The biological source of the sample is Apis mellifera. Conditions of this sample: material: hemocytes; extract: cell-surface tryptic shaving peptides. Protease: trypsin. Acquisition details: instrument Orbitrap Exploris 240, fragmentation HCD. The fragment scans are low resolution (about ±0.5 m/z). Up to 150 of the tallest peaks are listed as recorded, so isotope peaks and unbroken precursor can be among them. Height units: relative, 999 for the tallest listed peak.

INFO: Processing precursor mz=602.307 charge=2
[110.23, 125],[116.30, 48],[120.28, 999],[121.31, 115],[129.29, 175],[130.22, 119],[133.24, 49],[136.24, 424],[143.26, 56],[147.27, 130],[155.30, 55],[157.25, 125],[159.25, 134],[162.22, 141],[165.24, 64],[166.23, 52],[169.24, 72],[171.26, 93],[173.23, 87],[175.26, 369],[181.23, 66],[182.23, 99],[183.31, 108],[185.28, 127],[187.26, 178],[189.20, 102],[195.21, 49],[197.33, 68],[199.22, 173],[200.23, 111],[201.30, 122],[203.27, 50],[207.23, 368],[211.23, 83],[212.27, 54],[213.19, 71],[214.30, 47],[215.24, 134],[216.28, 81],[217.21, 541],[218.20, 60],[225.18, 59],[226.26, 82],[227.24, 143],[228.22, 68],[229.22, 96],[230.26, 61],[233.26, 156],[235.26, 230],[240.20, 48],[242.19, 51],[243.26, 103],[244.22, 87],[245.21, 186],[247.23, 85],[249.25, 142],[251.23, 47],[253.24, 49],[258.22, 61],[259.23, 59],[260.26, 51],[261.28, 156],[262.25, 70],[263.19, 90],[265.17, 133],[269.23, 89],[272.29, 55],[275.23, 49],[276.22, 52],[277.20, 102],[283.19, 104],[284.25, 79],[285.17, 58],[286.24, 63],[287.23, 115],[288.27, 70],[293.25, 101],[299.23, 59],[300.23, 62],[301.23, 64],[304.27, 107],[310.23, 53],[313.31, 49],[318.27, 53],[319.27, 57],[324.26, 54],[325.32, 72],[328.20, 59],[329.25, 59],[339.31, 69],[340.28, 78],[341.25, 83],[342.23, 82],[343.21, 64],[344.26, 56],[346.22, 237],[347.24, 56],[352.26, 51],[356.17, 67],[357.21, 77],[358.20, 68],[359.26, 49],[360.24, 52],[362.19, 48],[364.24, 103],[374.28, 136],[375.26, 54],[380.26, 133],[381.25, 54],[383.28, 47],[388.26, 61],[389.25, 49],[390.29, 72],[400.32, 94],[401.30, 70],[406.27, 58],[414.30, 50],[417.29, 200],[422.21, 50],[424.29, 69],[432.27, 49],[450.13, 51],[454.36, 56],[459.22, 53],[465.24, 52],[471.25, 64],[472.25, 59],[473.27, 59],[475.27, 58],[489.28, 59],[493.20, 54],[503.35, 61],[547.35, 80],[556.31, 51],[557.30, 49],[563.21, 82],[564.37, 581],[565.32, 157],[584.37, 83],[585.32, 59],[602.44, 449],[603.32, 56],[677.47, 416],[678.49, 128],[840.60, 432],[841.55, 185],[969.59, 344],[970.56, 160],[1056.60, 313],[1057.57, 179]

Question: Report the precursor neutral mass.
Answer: By the relation M = (m/z − 1.00728) × 2, M is 1202.599 Da.

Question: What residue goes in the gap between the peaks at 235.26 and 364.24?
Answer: Measured gap 128.98 versus residue mass 129.04: a match to glutamate (E).

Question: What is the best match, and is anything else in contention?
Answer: FSEYIFLER (0.99)

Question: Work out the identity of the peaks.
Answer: y1+ (175.26) | y2+ (304.27) | y3+ (417.29) | y4+ (564.37) | y5+ (677.47) | y6+ (840.60) | y7+ (969.59) | y8+ (1056.60) | b2+ (235.26) | b3+ (364.24) | y1-H2O+ (157.25) | y2-H2O+ (286.24) | y2-NH3+ (287.23) | y3-NH3+ (400.32) | y4-NH3+ (547.35) | b2-H2O+ (217.21) | b3-H2O+ (346.22) | a2+ (207.23) | imm. Y (136.24) | y4+ isotope (565.32) | y5+ isotope (678.49) | y6+ isotope (841.55) | y7+ isotope (970.56) | y8+ isotope (1057.57)

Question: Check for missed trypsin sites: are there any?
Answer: Missed sites: 0.

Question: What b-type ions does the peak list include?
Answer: b2 and b3.

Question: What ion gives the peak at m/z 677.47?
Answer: The peak at m/z 677.47 is y5+: the last 5 residues (IFLER), charge 1+.